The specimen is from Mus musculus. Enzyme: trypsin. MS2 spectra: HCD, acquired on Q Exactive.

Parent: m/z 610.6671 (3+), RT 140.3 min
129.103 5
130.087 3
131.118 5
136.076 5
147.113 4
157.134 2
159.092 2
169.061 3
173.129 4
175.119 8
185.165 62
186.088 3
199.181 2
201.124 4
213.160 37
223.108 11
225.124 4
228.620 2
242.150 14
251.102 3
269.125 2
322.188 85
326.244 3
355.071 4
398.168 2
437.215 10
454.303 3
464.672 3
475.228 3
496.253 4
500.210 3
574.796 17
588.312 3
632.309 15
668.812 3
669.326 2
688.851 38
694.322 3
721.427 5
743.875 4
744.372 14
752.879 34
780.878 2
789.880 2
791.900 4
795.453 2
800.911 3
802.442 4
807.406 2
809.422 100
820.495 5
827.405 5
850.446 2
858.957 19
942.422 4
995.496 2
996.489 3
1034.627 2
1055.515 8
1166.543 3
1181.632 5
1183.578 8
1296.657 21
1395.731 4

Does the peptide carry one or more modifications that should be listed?
No modifications to list.

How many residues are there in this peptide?
Residue count: 16.

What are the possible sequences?
  IVLQIDNARLAADDFR (prob. 99%)

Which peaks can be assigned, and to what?
y14²⁺ = 809.422, y2 = 322.188, a2 = 185.165, y12²⁺ = 688.851, b2 = 213.160, y13²⁺ = 752.879, y15²⁺ = 858.957, y10²⁺ = 574.796, y11²⁺ = 632.309, y13-NH3²⁺ = 744.372, internal-LQ = 242.150, y3 = 437.215, y1 = 175.119, y13-H2O²⁺ = 743.875, b3 = 326.244, b4 = 454.303, internal-NA = 186.088, y14-NH3²⁺ = 800.911, y6 = 694.322, y7 = 807.406, y15-NH3²⁺ = 850.446

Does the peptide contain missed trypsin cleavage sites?
Uncut after R9; total 1.